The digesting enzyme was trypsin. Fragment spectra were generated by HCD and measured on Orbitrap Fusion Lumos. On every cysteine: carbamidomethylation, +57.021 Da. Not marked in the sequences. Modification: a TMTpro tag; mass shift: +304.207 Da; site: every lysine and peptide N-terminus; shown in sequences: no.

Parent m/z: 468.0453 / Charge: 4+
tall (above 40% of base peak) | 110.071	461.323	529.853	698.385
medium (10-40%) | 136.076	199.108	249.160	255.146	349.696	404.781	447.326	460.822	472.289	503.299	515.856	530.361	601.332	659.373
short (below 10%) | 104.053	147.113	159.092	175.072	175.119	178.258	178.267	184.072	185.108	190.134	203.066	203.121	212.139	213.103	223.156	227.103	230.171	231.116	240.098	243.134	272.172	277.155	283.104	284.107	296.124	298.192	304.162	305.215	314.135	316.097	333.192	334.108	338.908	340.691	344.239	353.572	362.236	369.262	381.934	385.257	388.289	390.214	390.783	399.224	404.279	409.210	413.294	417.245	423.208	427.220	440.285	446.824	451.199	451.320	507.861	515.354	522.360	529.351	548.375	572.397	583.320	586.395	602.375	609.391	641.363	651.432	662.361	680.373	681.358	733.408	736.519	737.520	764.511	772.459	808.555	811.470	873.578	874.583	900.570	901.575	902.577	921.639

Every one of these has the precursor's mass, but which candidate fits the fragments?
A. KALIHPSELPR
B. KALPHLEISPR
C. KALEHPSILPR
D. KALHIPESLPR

Option D: KALHIPESLPR.

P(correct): 99%
Assignments: 110.071 -> imm(H); 175.119 -> y1; 199.108 -> internal-PE-CO; 227.103 -> internal-PE; 255.146 -> y2-NH3; 272.172 -> y2; 296.124 -> internal-PES-H2O; 305.215 -> whole tag; 314.135 -> internal-PES; 340.691 -> y6-H2O^2; 349.696 -> y6^2; 353.572 -> b4^3; 369.262 -> b1^2; 385.257 -> y3; 404.781 -> b2^2; 427.220 -> internal-IPES; 461.323 -> b3^2; 472.289 -> y4; 529.853 -> b4^2; 583.320 -> y5-H2O; 586.395 -> b5^2; 601.332 -> y5; 680.373 -> y6-H2O; 681.358 -> y6-NH3; 698.385 -> y6; 737.520 -> b1; 808.555 -> b2; 811.470 -> y7; 921.639 -> b3